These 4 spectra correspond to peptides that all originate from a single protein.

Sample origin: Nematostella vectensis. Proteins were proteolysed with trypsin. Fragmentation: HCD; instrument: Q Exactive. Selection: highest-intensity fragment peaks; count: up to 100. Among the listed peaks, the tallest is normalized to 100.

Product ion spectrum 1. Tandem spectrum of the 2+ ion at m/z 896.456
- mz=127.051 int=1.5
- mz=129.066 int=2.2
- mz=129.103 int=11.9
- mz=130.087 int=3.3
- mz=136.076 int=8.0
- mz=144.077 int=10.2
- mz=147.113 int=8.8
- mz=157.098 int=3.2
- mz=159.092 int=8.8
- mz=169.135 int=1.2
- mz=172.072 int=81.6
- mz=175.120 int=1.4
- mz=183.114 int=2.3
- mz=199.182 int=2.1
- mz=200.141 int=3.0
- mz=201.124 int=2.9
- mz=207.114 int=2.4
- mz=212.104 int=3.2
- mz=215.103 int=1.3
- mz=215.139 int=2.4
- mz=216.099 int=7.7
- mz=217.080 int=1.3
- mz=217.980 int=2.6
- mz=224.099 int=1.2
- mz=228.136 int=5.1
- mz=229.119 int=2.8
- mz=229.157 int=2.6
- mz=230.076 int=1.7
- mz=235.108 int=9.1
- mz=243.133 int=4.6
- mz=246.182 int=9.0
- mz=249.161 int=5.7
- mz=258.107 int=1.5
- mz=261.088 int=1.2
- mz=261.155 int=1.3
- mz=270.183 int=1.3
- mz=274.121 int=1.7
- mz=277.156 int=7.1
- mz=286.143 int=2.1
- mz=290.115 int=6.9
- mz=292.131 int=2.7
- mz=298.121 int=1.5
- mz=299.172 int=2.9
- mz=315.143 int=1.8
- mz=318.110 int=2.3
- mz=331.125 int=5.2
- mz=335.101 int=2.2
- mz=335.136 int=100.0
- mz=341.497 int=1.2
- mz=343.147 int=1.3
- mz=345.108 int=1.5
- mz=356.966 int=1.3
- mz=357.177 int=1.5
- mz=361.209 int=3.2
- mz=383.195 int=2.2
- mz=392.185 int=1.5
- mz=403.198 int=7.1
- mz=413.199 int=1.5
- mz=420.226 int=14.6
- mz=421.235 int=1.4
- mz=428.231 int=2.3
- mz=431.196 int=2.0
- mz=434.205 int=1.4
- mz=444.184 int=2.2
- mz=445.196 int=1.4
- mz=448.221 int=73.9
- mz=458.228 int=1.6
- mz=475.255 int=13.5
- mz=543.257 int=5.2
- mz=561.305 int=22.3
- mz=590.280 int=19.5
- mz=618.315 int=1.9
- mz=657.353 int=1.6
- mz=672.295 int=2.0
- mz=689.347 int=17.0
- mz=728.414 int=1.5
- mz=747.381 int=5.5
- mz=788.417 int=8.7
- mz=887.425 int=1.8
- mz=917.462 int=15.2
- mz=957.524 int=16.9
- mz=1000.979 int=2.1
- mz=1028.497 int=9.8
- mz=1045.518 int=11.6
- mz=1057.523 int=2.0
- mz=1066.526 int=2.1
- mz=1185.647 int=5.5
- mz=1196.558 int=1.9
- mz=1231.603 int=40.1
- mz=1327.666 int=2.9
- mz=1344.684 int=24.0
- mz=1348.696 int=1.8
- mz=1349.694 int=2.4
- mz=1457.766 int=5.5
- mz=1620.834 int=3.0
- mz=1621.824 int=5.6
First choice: [+43.0058]-QYIIWQEVVDNDVK
Estimated confidence: fairly high
Fragment matches:
- y1, 147.113
- y2, 246.182
- y3, 361.209
- y4, 475.255
- y5, 590.280
- y6, 689.347
- y7, 788.417
- y8, 917.462
- y9, 1045.518
- y10, 1231.603
- y11, 1344.684
- y12, 1457.766
- y13, 1620.834
- b1, 172.072
- b2, 335.136
- b3, 448.221
- b4, 561.305
- b5, 747.381
- y1-H2O, 129.103
- y1-NH3, 130.087
- y2-NH3, 229.157
- y4-NH3, 458.228
- y9-NH3, 1028.497
- y11-NH3, 1327.666
- b2-NH3, 318.110
- b3-NH3, 431.196
- a1, 144.077
- a3, 420.226
- int(EV-CO), 201.124
- int(VD), 215.103
- int(EV), 229.119
- int(DN), 230.076
- int(YI-CO), 249.161
- int(QE), 258.107
- int(YI), 277.156
- int(DND), 345.108
- int(QEV), 357.177
- int(IWQ), 428.231
- int(WQEV), 543.257
- Imm-Y, 136.076
- Imm-W, 159.092
- y13 isotope, 1621.824

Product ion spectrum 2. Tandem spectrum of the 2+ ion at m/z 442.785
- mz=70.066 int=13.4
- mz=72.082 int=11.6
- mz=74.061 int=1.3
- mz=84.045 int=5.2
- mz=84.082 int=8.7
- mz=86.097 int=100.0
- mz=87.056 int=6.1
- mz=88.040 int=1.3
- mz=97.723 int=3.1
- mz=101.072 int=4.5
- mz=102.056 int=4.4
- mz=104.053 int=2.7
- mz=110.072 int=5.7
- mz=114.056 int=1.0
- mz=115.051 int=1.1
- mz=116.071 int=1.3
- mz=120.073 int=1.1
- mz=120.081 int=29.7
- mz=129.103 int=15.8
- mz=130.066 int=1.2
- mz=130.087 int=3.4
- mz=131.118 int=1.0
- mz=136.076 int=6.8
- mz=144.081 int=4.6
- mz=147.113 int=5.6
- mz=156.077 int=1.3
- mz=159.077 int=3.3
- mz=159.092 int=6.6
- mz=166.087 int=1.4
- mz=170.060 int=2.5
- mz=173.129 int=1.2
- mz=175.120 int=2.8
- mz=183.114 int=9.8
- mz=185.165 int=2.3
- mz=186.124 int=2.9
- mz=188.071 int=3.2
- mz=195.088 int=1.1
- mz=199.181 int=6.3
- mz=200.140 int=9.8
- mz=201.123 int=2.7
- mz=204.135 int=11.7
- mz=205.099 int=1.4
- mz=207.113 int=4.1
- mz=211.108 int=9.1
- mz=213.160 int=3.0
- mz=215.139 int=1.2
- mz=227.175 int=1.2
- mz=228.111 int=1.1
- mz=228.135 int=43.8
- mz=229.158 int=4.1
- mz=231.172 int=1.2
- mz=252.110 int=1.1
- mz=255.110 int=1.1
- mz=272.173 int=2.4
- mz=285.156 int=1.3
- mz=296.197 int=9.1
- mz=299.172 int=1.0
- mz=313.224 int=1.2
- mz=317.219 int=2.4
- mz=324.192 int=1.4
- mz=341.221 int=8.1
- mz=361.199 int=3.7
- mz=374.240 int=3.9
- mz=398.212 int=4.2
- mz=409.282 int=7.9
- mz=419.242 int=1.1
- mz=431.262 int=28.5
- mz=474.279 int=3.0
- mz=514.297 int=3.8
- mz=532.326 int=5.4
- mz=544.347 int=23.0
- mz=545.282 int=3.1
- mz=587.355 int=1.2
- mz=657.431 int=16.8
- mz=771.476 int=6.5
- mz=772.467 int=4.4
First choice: LNIIGGLGK
Estimated confidence: high
Fragment matches:
- y1, 147.113
- y2, 204.135
- y3, 317.219
- y4, 374.240
- y5, 431.262
- y6, 544.347
- y7, 657.431
- y8, 771.476
- b2, 228.135
- b3, 341.221
- y1-H2O, 129.103
- y1-NH3, 130.087
- y2-H2O, 186.124
- b2-NH3, 211.108
- b3-NH3, 324.192
- a2, 200.140
- a3, 313.224
- int(GG), 115.051
- int(II-CO), 199.181
- int(II), 227.175
- int(GGLG), 285.156
- Imm-K-NH3, 84.082
- Imm-L/I, 86.097
- Imm-N, 87.056

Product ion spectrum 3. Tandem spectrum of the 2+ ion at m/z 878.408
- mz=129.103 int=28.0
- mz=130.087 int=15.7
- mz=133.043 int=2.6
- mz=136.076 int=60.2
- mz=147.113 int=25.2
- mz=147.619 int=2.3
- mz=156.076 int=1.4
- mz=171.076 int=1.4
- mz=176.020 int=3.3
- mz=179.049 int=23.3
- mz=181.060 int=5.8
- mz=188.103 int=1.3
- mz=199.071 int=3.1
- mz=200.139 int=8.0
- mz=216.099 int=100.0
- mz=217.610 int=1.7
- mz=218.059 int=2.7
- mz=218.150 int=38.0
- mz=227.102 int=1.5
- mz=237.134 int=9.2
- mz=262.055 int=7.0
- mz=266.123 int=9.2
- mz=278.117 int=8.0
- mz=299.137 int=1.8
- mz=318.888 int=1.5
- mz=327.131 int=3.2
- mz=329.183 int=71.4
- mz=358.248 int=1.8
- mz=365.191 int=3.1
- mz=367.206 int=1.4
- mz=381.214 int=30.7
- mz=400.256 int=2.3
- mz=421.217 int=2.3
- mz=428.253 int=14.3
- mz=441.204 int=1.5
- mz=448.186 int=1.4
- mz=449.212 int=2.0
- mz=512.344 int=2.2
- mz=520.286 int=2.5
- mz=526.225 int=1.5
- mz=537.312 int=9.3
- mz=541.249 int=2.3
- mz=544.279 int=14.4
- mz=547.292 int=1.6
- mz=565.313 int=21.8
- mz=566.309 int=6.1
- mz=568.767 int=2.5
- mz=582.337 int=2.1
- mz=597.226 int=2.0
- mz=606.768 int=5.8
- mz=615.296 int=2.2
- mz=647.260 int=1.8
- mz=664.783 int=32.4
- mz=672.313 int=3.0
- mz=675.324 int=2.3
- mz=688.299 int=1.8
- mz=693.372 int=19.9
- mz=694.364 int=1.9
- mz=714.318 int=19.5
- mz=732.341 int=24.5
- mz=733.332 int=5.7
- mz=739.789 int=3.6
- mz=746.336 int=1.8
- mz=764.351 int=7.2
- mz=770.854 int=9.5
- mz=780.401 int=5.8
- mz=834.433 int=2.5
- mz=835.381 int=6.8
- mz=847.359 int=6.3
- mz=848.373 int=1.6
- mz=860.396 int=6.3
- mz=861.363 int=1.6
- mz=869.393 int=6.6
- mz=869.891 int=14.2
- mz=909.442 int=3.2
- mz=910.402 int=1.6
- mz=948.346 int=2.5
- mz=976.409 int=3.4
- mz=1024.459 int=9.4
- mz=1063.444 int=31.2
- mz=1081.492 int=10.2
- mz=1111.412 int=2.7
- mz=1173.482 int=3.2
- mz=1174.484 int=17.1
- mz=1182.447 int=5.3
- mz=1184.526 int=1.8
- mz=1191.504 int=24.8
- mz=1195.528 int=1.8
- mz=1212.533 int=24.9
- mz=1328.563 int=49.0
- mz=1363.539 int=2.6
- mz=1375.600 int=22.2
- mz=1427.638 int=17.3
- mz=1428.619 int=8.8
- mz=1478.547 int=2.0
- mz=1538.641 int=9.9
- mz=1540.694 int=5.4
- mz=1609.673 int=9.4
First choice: SQIVHQSEDGMYYAK
Estimated confidence: high
Fragment matches:
- y1, 147.113
- y2, 218.150
- y3, 381.214
- y4, 544.279
- y5, 675.324
- y6, 732.341
- y7, 847.359
- y8, 976.409
- y9, 1063.444
- y10, 1191.504
- y11, 1328.563
- y11^2, 664.783
- y12, 1427.638
- y12^2, 714.318
- y13^2, 770.854
- b2, 216.099
- b3, 329.183
- b4, 428.253
- b5, 565.313
- b6, 693.372
- b7, 780.401
- b8, 909.442
- b9, 1024.459
- b10, 1081.492
- b10^2, 541.249
- b11, 1212.533
- b11^2, 606.768
- b12, 1375.600
- b12^2, 688.299
- y1-H2O, 129.103
- y1-NH3, 130.087
- y2-H2O, 200.139
- y10-H2O, 1173.482
- y10-NH3, 1174.484
- b2-NH3, 199.071
- a2, 188.103
- a4, 400.256
- a5, 537.312
- precursor-H2O^2, 869.393
- precursor-NH3^2, 869.891
- int(VH), 237.134
- int(HQ), 266.123
- int(VHQ), 365.191
- Imm-Y, 136.076

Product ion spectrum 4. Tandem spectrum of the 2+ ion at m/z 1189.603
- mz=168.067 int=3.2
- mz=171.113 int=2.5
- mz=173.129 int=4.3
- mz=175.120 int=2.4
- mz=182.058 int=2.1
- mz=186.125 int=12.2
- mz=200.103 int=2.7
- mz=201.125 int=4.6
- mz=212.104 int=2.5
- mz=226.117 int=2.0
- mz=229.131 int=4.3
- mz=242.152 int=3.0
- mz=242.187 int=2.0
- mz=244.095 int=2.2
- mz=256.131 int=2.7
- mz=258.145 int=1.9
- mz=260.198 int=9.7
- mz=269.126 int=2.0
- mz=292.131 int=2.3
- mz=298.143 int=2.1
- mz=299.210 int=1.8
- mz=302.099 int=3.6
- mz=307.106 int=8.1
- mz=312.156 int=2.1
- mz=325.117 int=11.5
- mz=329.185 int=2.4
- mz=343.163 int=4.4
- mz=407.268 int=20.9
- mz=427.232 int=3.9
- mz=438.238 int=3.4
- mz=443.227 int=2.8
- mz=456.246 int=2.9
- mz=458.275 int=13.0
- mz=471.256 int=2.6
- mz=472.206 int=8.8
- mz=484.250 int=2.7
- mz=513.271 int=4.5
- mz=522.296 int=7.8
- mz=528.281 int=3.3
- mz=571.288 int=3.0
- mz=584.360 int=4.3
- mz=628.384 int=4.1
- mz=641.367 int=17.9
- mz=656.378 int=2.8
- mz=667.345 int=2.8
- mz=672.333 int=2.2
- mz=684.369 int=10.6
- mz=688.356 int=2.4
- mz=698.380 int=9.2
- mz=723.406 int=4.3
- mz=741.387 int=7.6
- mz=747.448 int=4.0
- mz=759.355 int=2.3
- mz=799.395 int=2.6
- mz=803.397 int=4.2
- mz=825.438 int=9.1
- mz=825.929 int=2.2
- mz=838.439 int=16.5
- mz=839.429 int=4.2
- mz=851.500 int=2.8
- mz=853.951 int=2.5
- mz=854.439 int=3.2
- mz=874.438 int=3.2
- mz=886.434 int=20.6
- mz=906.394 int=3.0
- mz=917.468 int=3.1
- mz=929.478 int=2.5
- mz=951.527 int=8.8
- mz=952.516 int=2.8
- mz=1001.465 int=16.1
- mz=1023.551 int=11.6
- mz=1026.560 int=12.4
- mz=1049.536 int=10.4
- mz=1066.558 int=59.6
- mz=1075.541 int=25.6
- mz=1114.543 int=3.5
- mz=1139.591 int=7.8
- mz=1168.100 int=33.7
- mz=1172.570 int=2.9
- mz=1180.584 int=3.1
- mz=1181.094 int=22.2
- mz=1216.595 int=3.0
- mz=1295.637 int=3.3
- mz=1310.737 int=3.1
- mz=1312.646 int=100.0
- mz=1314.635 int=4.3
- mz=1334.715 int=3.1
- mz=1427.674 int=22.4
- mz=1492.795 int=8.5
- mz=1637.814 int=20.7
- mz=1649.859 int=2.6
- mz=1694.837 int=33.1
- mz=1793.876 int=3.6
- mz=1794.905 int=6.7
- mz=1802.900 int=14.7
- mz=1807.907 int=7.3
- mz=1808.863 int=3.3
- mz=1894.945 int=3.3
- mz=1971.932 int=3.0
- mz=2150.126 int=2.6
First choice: [+43.0058]-GKPTGSLGPIDPTIDSNYDFLK
Estimated confidence: fairly high
Fragment matches:
- y2, 260.198
- y3, 407.268
- y4, 522.296
- y6, 799.395
- y7, 886.434
- y8, 1001.465
- y9, 1114.543
- y11, 1312.646
- y12, 1427.674
- y14, 1637.814
- y15, 1694.837
- y16, 1807.907
- y17, 1894.945
- y20^2, 1075.541
- y21^2, 1139.591
- b2, 229.131
- b4, 427.232
- b5, 484.250
- b6, 571.288
- b7, 684.369
- b8, 741.387
- b9, 838.439
- b10, 951.527
- b11, 1066.558
- b19, 1971.932
- y2-H2O, 242.187
- y11-NH3, 1295.637
- b2-NH3, 212.104
- b7-NH3, 667.345
- b11-NH3, 1049.536
- a7, 656.378
- precursor-H2O^2, 1180.584
- precursor-NH3^2, 1181.094
- int(LG), 171.113
- int(SL-CO), 173.129
- int(SL), 201.125
- int(PTG), 256.131
- int(GSL), 258.145
- int(PTGS), 343.163
- int(PTGSL), 456.246
- int(PTGSLG), 513.271

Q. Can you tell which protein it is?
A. Beta-hexosaminidase (NEMVEDRAFT_v1g237718, A7RET7).

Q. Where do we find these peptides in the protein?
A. SQIVHQSEDGMYYAK (159-173), GKPTGSLGPIDPTIDSNYDFLK (297-318), LNIIGGLGK (376-384), QYIIWQEVVDNDVK (385-398).

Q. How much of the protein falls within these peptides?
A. 60 of its 544 residues (11%).